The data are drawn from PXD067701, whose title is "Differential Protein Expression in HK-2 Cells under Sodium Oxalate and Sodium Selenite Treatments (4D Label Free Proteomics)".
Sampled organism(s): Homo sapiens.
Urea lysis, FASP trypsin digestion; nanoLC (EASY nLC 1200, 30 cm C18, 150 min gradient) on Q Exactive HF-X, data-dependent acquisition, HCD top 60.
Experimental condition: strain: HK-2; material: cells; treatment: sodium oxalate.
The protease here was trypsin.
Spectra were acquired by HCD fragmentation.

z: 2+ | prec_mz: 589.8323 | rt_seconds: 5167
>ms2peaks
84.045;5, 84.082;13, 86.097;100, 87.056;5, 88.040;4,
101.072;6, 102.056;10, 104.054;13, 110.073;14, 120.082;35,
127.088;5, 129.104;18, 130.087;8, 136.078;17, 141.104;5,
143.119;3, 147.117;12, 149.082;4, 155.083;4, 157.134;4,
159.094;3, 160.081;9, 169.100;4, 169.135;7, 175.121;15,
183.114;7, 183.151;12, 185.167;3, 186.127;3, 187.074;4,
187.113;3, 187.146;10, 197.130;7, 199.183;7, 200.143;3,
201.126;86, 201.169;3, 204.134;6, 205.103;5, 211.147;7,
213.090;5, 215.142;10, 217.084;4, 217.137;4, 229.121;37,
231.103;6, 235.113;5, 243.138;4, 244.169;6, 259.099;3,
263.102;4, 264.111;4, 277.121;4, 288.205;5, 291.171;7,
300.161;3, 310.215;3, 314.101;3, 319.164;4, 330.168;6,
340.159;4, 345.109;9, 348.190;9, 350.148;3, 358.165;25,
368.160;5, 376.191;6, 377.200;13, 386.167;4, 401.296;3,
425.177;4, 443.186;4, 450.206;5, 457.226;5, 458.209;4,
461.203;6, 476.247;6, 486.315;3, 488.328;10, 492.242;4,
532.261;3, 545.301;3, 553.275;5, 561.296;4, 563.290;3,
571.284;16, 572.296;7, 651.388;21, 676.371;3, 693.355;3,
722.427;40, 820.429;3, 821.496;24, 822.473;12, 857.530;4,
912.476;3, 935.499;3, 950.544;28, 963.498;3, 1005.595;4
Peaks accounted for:
  84.045 immonium E-H2O
  86.097 immonium L/I
  88.040 a1
  102.056 immonium E
  136.078 immonium Y
  175.121 y1
  201.126 a2
  215.142 internal IE-CO
  229.121 b2
  243.138 internal IE
  288.205 y2
  300.161 internal EVA
  330.168 a3
  340.159 b3-H2O
  358.165 b3
  401.296 y3
  457.226 b4
  488.328 y4
  651.388 y5
  722.427 y6
  821.496 y7
  950.544 y8
Matches:
1. DIEVAYSLLR (0.99)
Modified residues: none | Monoisotopic mass: 1177.6343 Da | Explained intensity: 49% | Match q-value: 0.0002 | Measured neutral mass: 1177.650 Da